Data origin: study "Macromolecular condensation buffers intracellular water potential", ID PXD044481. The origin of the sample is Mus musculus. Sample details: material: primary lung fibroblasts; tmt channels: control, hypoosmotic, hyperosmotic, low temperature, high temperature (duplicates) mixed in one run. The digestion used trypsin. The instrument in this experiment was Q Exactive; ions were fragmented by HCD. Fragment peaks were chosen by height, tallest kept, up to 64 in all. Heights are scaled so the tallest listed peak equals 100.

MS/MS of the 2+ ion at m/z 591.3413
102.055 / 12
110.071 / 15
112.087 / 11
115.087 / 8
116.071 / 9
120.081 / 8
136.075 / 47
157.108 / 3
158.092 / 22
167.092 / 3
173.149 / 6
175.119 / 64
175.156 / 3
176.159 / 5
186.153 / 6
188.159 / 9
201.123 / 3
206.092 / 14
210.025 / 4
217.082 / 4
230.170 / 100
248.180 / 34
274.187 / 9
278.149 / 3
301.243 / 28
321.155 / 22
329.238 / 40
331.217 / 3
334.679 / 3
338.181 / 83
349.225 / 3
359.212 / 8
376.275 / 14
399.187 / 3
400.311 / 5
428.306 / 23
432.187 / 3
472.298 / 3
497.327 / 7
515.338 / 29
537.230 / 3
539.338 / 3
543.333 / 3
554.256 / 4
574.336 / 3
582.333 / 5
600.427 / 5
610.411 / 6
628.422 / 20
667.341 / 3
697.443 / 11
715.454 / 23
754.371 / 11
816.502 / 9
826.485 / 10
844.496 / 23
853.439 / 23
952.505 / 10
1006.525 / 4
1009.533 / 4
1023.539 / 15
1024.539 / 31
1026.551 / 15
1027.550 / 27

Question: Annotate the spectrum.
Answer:
175.119,y1
338.181,y2
554.256,y4
667.341,y5
754.371,y6
853.439,y7
329.238,b1
428.306,b2
515.338,b3
628.422,b4
715.454,b5
844.496,b6
157.108,y1-H2O
158.092,y1-NH3
321.155,y2-NH3
537.230,y4-NH3
497.327,b3-H2O
610.411,b4-H2O
697.443,b5-H2O
826.485,b6-H2O
301.243,a1
400.311,a2
600.427,a4
816.502,a6
582.333,precursor-H2O^2
201.123,int(SL)
217.082,int(SE)
102.055,immonium E
112.087,immonium R-NH3
136.075,immonium Y
230.170,cleaved tag

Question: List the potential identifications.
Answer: (+229.16)-VVSLSEYR
Estimated confidence: 99%

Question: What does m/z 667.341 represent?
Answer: The identity of the m/z 667.341 peak is y5: the last 5 residues (LSEYR), charge 1+.

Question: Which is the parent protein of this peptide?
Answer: Nucleolar protein 56 (Nop56, Q9D6Z1), residues 271 to 278.

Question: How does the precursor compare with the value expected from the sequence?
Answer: The m/z calculates to 591.3400, so the error is +2.2 ppm.

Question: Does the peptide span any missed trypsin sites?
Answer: The peptide contains none.